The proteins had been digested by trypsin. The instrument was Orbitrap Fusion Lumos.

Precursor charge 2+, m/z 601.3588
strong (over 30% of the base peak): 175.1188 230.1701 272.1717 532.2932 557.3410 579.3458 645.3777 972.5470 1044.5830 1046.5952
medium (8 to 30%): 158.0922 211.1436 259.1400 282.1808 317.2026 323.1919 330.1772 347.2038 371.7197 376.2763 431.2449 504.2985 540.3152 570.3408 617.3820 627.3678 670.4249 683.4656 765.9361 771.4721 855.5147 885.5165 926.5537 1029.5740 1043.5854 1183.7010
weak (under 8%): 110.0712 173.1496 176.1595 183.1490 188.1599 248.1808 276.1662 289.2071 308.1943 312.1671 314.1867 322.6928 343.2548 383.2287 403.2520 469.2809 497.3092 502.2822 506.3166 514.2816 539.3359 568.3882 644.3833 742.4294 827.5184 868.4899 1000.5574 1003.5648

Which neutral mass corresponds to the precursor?
Multiplying (m/z − 1.00728) by 2 gives a neutral mass of 1200.703 Da.

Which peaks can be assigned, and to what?
y1+ +R 175.1188 | y2+ +T 276.1662 | y3+ +A 347.2038 | y5+ +PL 557.3410 | y6+ +L 670.4249 | y7+ +T 771.4721 | y8+ +N 885.5165 | b1+ +(+229.16)-S 317.2026 | b2+ +N 431.2449 | b3+ +T 532.2932 | b4+ +L 645.3777 | b5+ +P 742.4294 | b6+ +L 855.5147 | b7+ +A 926.5537 | y1-NH3+ 158.0922 | y2-NH3+ 259.1400 | y3-NH3+ 330.1772 | y5-H2O+ 539.3359 | y5-NH3+ 540.3152 | y8-NH3+ 868.4899 | b3-H2O+ 514.2816 | b4-H2O+ 627.3678 | a1+ 289.2071 | a2+ 403.2520 | a3+ 504.2985 | a4+ 617.3820 | a6+ 827.5184 | LP-CO internal 183.1490 | LP internal 211.1436 | PLA internal 282.1808 | PLAT internal 383.2287 | whole tag 230.1701

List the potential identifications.
(+229.16)-SNTLPLATR, probability 99%

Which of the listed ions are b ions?
b1, b2, b3, b4, b5, b6 and b7.

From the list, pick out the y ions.
y1, y2, y3, y5, y6, y7 and y8.